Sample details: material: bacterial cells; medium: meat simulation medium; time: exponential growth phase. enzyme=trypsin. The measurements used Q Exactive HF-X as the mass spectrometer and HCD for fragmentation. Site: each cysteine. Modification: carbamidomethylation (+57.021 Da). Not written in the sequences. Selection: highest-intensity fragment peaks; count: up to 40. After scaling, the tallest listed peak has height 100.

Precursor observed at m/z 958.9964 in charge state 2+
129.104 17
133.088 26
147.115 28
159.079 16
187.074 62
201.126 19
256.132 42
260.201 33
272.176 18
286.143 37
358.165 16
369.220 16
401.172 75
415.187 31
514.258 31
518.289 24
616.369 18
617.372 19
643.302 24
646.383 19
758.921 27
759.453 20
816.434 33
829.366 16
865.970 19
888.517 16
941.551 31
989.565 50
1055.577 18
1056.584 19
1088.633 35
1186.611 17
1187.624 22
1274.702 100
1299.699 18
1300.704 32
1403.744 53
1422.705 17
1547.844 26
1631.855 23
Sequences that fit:
* DAVDLEGEVTELKEELK | 99%
Molecular formula: C82H137N19O33; Precursor error: +8.1 ppm; Explained intensity: 69%; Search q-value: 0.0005; Species: Brochothrix thermosphacta; Neutral mass: 1915.978 Da; Cleavage: one end was not made by the enzyme; Stretches of unproven order: D1-A2, G7-E8, E11-L12
Explained peaks: 129.104: y1-H2O, 147.115: y1, 159.079: a2, 187.074: b2, 201.126: internal-VT, 260.201: y2, 286.143: b3, 358.165: internal-DLE, 401.172: b4, 415.187: internal-DLEG, 514.258: b5, 518.289: y4, 643.302: b6, 646.383: y5, 758.921: y13++, 816.434: y14++, 829.366: b8, 865.970: y15++, 888.517: y7, 989.565: y8, 1088.633: y9, 1274.702: y11, 1403.744: y12, 1631.855: y14